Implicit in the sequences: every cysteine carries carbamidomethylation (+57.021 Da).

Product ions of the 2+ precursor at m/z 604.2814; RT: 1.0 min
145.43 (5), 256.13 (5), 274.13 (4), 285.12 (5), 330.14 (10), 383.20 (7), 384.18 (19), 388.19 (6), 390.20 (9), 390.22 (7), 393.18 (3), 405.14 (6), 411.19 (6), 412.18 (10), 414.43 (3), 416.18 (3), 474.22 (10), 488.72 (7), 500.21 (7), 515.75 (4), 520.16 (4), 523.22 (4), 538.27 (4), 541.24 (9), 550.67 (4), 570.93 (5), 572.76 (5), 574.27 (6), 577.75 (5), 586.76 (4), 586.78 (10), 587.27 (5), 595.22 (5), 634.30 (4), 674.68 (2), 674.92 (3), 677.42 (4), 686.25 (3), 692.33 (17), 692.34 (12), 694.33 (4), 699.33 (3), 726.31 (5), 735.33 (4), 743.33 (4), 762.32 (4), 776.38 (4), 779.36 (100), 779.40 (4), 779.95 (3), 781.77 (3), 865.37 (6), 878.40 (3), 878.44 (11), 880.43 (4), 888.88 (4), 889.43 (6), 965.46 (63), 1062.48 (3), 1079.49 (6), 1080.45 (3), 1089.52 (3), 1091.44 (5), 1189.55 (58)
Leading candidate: QNSVSSNTSQR
Confidence in the match: 0.99
Molecular formula: C45H78N18O21; Theoretical neutral mass: 1206.5589 Da; Bond coverage: 6 of 10; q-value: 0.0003; Source protein: Target of Myb1 membrane trafficking protein (Tom1, O88746); Location: 178-188; Organism: Mus musculus
Assignments:
mz,ion
390.20,y3
692.33,y6
779.36,y7
878.44,y8
965.46,y9
1079.49,y10
330.14,b3
474.22,y4-17
762.32,y7-17
1062.48,y10-17
411.19,b4-18
412.18,b4-17

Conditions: Origin (species): Mus musculus. The protein sample was treated with trypsin for digestion. Measurements were performed with timsTOF Pro as the instrument.